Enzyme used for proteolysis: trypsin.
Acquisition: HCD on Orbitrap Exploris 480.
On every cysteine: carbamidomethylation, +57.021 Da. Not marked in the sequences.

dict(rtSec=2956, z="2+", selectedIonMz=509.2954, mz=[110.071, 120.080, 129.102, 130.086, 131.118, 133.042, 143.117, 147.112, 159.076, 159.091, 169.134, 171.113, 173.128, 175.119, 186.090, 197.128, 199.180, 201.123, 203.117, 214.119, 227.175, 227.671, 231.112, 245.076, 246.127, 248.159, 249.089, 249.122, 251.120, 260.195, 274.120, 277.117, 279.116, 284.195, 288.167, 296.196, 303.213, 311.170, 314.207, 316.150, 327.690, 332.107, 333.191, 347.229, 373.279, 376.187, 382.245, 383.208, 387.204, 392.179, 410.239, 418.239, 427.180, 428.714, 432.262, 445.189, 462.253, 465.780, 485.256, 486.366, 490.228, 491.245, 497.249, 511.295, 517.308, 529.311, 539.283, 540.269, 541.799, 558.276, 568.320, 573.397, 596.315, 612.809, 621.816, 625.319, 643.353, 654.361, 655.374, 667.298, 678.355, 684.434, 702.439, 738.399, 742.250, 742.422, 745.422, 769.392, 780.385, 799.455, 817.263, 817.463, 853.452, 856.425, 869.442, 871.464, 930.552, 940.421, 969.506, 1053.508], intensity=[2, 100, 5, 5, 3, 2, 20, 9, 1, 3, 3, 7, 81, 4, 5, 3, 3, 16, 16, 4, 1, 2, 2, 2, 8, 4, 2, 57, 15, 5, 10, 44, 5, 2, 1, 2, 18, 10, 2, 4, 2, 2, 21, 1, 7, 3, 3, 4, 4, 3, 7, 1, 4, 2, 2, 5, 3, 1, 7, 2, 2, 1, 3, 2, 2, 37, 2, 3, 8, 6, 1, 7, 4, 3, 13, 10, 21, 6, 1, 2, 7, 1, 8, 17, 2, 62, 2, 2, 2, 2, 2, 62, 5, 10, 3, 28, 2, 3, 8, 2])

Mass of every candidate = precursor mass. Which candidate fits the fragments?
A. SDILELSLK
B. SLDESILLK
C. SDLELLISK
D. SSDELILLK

SLDESILLK, candidate B. The b and y ion matches total 9 for A, 13 for B, 10 for C and 7 for D.

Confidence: 99%
Fragment ions:
129.102 y1-H2O
130.086 y1-NH3
147.112 y1
173.128 a2
201.123 b2
260.195 y2
296.196 int. SIL-H2O
314.207 int. SIL
316.150 b3
332.107 int. DES
373.279 y3
427.180 b4-H2O
445.189 b4
465.780 y8++
486.366 y4
573.397 y5
684.434 y6-H2O
702.439 y6
799.455 y7-H2O
817.463 y7
853.452 b8-H2O
871.464 b8
930.552 y8